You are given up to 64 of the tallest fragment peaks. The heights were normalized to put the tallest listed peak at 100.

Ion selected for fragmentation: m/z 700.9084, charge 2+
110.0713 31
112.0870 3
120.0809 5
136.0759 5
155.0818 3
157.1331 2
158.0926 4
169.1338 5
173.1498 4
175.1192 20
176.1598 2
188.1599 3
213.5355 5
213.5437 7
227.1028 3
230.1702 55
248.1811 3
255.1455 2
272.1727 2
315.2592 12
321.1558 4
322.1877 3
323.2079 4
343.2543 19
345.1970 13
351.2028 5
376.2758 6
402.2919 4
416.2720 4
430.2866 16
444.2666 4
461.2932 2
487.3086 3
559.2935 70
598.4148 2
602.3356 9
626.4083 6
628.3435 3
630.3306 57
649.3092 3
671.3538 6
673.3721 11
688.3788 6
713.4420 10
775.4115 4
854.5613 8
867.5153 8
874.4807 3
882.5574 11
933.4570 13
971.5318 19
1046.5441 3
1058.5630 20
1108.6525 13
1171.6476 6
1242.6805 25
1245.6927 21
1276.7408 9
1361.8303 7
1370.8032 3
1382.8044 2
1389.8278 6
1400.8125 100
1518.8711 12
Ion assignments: 175.1192 y1, 688.3788 y6, 775.4115 y7, 874.4807 y8, 971.5318 y9, 1058.5630 y10, 343.2543 b1, 430.2866 b2, 626.4083 b4, 713.4420 b5, 867.5153 b7, 158.0926 y1-NH3, 321.1558 y2-NH3, 671.3538 y6-NH3, 315.2592 a1, 402.2919 a2, 598.4148 a4, 1400.8125 precursor, 351.2028 internal-PGPV, 112.0870 immonium R-NH3, 136.0759 immonium Y, 230.1702 tag ion
Rank 1: (+229.16)-LSPVSPGPVYR - firm, 99%
Modified residues: a TMT 6/10/11-plex tag on the N-terminus | Elemental formula: C62[13C]4H106N15[15N]O17 | Protein match: Protocadherin Fat 2 (FAT2, Q9NYQ8) | Location: 1255-1265 | Protein's organism: Homo sapiens | Order taken from the database: P6-G7, P8-Y10

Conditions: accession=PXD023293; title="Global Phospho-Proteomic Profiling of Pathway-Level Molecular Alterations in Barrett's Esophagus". Sample source (organism): Homo sapiens. Sample details: material: esophageal biopsy; multiplexed: Barrett's esophagus, paired adjacent normal and non-Barrett's control biopsies. For digestion, trypsin was used. Mass spectrometer: Q Exactive HF-X. Fragments with a clear isotope pattern were recalculated as singly charged ions.